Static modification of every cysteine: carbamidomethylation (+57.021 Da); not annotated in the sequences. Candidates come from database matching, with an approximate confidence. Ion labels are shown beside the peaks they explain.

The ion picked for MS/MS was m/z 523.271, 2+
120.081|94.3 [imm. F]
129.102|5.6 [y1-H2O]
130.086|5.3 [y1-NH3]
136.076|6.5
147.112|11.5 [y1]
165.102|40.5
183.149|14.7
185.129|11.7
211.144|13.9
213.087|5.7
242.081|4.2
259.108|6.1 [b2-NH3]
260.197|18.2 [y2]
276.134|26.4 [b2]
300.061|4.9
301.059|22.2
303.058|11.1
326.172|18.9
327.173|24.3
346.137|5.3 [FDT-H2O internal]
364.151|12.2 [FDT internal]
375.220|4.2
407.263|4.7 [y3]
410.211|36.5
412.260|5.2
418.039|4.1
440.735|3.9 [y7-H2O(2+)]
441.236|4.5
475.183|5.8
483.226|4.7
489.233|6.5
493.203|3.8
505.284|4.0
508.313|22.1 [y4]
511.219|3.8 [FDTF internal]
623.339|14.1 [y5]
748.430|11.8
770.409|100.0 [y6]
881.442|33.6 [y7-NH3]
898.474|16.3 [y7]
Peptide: FQFDTFIK - 0.99
Chemical formula: C52H72N10O13
Monoisotopic mass: 1044.5280 Da
Intensity explained: 59%
Protein: Uncharacterized protein LOC113503217 isoform X1 (LOC113503217, A0A7E5WJJ8)
Residues: 476-483
Taxon: Trichoplusia ni
Neutral mass: 1044.527 Da

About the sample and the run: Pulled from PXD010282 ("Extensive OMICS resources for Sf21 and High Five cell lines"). The study covers Spodoptera frugiperda and Trichoplusia ni. Recorded for this sample: strain: High Five; material: cells; extract: tryptic peptides, high pH reversed-phase prefractionated; method: MaxQuant Andromeda peak list, HCD FTMS. Digestion of the proteins employed trypsin. Where isotope peaks gave a fragment's charge, it was converted to its singly charged m/z.